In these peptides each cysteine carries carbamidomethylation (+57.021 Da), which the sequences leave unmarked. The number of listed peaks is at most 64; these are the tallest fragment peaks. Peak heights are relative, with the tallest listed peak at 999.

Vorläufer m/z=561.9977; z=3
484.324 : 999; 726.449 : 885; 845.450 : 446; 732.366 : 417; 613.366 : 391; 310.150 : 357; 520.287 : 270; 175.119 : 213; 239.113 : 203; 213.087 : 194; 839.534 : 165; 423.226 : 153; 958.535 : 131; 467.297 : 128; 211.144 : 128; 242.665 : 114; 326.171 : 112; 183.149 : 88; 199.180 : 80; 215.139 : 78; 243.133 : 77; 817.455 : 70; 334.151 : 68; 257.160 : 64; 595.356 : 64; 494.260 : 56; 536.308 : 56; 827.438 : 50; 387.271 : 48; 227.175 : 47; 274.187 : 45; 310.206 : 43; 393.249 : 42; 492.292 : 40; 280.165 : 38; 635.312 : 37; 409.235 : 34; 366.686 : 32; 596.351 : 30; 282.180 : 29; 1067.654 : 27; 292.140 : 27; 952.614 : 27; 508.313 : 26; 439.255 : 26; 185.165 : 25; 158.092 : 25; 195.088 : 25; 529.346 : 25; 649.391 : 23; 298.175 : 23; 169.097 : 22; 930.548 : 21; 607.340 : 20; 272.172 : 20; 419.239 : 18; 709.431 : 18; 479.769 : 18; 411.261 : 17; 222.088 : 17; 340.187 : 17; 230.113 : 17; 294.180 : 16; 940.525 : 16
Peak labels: 175.12 = y1; 274.19 = y2; 387.27 = y3; 484.32 = y4; 242.67 = y4++; 613.37 = y5; 726.45 = y6; 839.53 = y7; 952.61 = y8; 239.11 = b2; 310.15 = b3; 520.29 = b5; 732.37 = b7; 366.69 = b7++; 845.45 = b8; 423.23 = b8++; 958.54 = b9; 479.77 = b9++; 536.31 = b10++; 158.09 = y1-NH3; 257.16 = y2-NH3; 467.30 = y4-NH3; 595.36 = y5-H2O; 411.26 = y7-H2O++; 292.14 = b3-H2O; 827.44 = b8-H2O; 940.53 = b9-H2O; 492.29 = a5; 817.46 = a8; 169.10 = int. AP; 183.15 = int. PL-CO; 199.18 = int. LI-CO; 211.14 = int. PL; 213.09 = int. PD; 215.14 = int. LE-CO; 227.18 = int. LI; 243.13 = int. LE; 282.18 = int. APL; 326.17 = int. LPD; 340.19 = int. LEP; 419.24 = int. HAPL; 439.26 = int. LPDL; 649.39 = int. PLPDLI
Proposed peptides:
1) THAPLPDLILEPLVR (prob. 0.99)
Modifications: none; Formula: C78H130N20O21; Mass error: -0.4 ppm; Cleavages seen: 11 of 14; Source protein: Probable nicotinate-nucleotide pyrophosphorylase [carboxylating] (nadC, Q5LNG0); Species: Ruegeria pomeroyi; Order not shown by the fragments: T1-H2, P4-L5, P6-D7

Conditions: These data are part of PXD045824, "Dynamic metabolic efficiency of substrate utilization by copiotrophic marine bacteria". The study covers Alteromonas macleodii and Ruegeria pomeroyi DSS-3. Recorded for this sample: strain: DSS-3; material: cells; medium: acetate. Peptides were generated by digestion with trypsin. Mass spectrometer used: Orbitrap Fusion.